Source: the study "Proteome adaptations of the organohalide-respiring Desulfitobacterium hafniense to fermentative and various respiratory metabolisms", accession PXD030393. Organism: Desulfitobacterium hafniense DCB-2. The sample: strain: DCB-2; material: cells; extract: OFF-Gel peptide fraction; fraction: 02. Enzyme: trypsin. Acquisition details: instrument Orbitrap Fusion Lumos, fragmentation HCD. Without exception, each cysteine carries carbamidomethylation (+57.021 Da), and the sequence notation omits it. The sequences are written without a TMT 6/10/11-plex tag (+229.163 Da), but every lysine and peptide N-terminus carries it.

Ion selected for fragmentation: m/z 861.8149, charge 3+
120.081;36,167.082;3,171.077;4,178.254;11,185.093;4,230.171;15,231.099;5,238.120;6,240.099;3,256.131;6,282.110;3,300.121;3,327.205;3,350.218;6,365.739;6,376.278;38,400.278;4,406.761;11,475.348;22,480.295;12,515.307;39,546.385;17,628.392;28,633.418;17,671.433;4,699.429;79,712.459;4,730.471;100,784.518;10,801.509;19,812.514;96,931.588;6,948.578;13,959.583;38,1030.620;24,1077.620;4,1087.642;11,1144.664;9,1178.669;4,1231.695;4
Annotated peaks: [(120.081, "immonium F"), (167.082, "internal-PS-H2O"), (185.093, "internal-PS"), (230.171, "cleaved tag"), (231.099, "internal-TE"), (238.120, "internal-APS-H2O"), (256.131, "internal-APS"), (365.739, "y5++"), (376.278, "y1"), (400.278, "b2"), (475.348, "y2"), (515.307, "b3"), (546.385, "y3"), (628.392, "b4"), (633.418, "y4"), (671.433, "a5"), (699.429, "b5"), (712.459, "y5-H2O"), (730.471, "y5"), (784.518, "a6"), (801.509, "y6"), (812.514, "b6"), (931.588, "a7"), (948.578, "y7"), (959.583, "b7"), (1030.620, "b8"), (1077.620, "y8"), (1087.642, "b9"), (1144.664, "b10"), (1178.669, "y9"), (1231.695, "b11")]
Top hit: GIDIALFAGGSSSTEFAPSAVK
Est. probability: 99%
Calculated mass: 2582.3998 Da | Bond coverage: 19 of 21 | Source protein: Aspartate-semialdehyde dehydrogenase (asd, B8FQZ0) | Protein positions: 63-84 | Residues the ladder does not order: G1-I2